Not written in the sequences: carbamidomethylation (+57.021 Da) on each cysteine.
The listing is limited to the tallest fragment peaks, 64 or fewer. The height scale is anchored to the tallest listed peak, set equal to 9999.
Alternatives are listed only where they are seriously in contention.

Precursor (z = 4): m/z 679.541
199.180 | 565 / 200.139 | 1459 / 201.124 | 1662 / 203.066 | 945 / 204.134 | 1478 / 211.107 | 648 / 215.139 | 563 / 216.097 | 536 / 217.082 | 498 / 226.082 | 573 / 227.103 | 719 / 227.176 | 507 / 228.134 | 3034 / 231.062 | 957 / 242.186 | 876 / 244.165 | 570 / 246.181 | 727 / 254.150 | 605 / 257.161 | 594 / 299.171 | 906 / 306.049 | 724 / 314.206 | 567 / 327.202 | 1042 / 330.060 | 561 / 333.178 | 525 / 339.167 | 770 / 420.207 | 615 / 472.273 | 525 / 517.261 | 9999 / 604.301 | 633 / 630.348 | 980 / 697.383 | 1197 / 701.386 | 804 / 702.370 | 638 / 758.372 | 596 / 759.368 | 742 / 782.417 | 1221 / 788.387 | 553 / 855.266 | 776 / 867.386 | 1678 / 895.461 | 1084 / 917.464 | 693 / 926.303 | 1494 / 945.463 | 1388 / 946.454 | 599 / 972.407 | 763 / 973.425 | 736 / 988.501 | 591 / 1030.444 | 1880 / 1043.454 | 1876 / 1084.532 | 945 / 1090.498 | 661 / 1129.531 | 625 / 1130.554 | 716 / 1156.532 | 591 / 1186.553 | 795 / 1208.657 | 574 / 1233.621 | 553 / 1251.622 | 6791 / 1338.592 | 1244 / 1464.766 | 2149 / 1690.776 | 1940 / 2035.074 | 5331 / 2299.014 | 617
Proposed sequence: DDGQSDSQAVDGDGKTEASEALPSEGK, carrying a sodium ion in place of a proton (+21.982 Da) at an undetermined site
How sure: fairly confident, 90%
Alternatives: none close
Source protein: Chromogranin-A (Chga, P26339) | Protein positions: 276-302 | Taxon: Mus musculus | Precursor neutral mass: 2714.135 Da
Peak labels: 203.066 [a2], 204.134 [y2], 231.062 [b2], 299.171 [int. QAV], 333.178 [y3], 420.207 [y4], 517.261 [y5], 630.348 [y6], 701.386 [y7], 788.387 [y16++], 855.266 [b8], 867.386 [y26+++], 917.464 [y9], 926.303 [b9], 988.501 [y10], 1690.776 [y17]

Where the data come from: Sample species: Mus musculus. Experimental condition: strain: NOD; material: pancreatic islets. Protease for the digest: trypsin. Acquisition was done on timsTOF. Fragment m/z values are singly charged equivalents where a charge could be assigned, and as recorded otherwise.